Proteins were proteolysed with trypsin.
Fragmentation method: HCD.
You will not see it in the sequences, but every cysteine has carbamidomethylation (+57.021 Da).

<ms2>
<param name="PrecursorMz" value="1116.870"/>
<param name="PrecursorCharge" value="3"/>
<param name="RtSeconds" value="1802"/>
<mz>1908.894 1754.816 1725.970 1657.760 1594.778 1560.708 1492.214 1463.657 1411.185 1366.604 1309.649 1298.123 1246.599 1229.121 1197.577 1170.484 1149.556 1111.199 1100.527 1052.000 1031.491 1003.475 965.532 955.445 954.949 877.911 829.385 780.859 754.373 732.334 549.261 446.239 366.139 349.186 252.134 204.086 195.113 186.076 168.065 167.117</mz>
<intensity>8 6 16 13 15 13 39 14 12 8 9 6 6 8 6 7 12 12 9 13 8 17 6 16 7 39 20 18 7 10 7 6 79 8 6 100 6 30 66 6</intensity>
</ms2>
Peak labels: none made
Candidates: no confident match
Neutral mass: 3347.588 Da